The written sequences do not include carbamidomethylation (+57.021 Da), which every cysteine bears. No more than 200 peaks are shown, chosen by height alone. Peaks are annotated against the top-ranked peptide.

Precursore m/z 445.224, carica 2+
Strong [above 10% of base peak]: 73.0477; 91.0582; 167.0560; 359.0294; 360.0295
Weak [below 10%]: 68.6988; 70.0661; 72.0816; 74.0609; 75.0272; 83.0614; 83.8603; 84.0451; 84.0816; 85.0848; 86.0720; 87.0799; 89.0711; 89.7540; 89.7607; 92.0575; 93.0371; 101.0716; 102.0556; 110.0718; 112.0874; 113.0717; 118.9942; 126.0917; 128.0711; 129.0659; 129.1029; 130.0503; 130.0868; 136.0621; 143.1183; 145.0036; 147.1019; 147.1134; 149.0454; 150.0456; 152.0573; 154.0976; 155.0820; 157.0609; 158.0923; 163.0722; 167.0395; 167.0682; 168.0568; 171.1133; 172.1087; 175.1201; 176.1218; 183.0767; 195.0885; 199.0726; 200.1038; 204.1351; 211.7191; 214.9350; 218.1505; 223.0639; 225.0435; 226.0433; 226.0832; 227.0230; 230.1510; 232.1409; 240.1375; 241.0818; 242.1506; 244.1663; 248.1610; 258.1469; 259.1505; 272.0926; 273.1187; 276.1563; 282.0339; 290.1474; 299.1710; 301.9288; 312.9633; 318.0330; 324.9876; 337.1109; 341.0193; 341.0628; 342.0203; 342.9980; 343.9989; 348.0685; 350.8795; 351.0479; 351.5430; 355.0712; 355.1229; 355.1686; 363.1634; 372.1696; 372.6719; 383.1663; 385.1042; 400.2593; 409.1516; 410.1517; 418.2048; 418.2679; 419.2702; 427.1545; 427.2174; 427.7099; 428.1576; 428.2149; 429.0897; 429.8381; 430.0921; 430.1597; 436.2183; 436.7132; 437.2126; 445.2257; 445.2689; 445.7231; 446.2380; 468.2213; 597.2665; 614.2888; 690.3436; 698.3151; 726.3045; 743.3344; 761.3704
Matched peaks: 84.0451 imm(E-H2O); 84.0816 imm(K-NH3); 85.0848 imm(K-NH3) 13C; 101.0716 a_1; 102.0556 imm(E); 112.0874 imm(R-NH3); 129.1029 y_1-H2O; 130.0868 y_1-NH3; 147.1134 y_1; 172.1087 a_2; 183.0767 b_2-NH3; 200.1038 b_2; 258.1469 y_2-H2O; 259.1505 y_2-H2O 13C; 276.1563 y_2; 363.1634 b_6-H2O 2+; 372.1696 b_6 2+; 372.6719 b_6 2+ 13C; 436.2183 prec-H2O 2+; 436.7132 prec-NH3 2+; 437.2126 prec-NH3 2+ 13C; 445.2257 prec 2+; 445.7231 prec 2+ 13C; 468.2213 b_4-NH3; 597.2665 b_5-NH3; 614.2888 b_5; 690.3436 y_5; 726.3045 b_6-NH3; 743.3344 b_6; 761.3704 y_6
Candidate sequences: {"QAEREEK": 0.90}
Formula: C35H60N12O15
Theoretical neutral mass: 888.4301 Da
Explained intensity: 20%
Cleavages seen: 4 of 6
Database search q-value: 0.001
Protein's organism: Homo sapiens

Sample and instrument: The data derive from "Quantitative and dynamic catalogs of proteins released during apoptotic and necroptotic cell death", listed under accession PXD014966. The sample analysed here came from Homo sapiens. Recorded for this sample: time: 7 h; method: label-free. Protease for the digest: trypsin. Fragmented by HCD.